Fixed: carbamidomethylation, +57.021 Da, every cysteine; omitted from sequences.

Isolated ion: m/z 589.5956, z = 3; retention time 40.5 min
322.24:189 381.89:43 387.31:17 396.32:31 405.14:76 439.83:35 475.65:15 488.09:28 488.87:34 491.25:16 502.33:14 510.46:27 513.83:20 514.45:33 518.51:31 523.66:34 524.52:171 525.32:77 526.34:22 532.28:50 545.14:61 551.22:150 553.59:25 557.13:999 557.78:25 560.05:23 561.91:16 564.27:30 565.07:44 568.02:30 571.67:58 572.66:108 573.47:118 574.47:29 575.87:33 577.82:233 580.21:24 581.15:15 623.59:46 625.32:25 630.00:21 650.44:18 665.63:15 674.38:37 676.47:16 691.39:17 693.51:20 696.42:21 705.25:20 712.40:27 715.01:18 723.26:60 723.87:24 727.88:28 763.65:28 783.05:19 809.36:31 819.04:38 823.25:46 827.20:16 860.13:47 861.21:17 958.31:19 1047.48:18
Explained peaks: {"322.24": "y2", "712.40": "y6", "488.87": "y8^2", "510.46": "b4", "623.59": "b5", "524.52": "y4 or y9^2", "557.13": "prec-H3PO4^3"}
Putative peptide: LTKS[+79.9663]LPAS[+79.9663]PSTSDFR
Reliability: 70%
Also possible: LT[+79.9663]KSLPAS[+79.9663]PSTSDFR (30%)
Localization is not certain.
Source protein: Afadin- and alpha-actinin-binding protein (Ssx2ip, Q8VC66)
Protein positions: 534-548
Neutral mass: 1765.765 Da

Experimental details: The analysed material came from Mus musculus. Recorded for this sample: run type: fraction series; material: testis; extract: phosphopeptides, SCX-IMAC enrichment; fraction: 5. Cleaved with trypsin. These are CID spectra acquired on LTQ Orbitrap. Fragment tolerance: 0.5 m/z.